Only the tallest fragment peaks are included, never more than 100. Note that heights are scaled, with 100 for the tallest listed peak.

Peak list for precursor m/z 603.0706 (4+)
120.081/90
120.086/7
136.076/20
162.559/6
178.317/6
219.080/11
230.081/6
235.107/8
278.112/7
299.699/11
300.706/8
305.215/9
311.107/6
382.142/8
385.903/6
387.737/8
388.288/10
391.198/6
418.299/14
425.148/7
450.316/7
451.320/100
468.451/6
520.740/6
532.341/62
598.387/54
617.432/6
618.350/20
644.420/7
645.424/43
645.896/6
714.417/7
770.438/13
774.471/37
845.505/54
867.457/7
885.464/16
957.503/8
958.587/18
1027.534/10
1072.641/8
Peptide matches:
1. [TMTpro]-LNLEAINYM[Oxidation]AADGDFK[TMTpro]: near certain
PTMs: a TMTpro tag on the N-terminus, oxidation on M9 and a TMTpro tag on K16
Molecular formula: C95[13C]14H171N21[15N]4O33S
Theoretical neutral mass: 2408.2543 Da
Error: -0.4 ppm
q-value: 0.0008
Source protein: Galectin-1 (LGALS1, P09382)
Position in protein: 113-128
What each peak is:
y1 451.320
y2 598.387
y2 2+ 299.699
y4 770.438
y5 885.464
y7 1027.534
b1 418.299
b2 532.341
b3 645.424
b4 774.471
b5 845.505
b6 958.587
b7 1072.641
y5-H2O 867.457
a3 617.432
M[Oxidation]A internal 219.080
NY internal 278.112
YM[Oxidation] internal 311.107
YM[Oxidation]A internal 382.142
INY internal 391.198
NYM[Oxidation] internal 425.148
imm(F) 120.081
imm(Y) 136.076
cleaved tag 305.215

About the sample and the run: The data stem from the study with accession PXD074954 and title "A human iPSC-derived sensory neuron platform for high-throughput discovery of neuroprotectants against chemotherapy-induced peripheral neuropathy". Sample origin: Homo sapiens. Recorded for this sample: run type: fraction series; extract: Fe-NTA phosphopeptide enrichment; fraction: 1. Digest: trypsin. The measurements used Orbitrap Ascend as the mass spectrometer and HCD for fragmentation.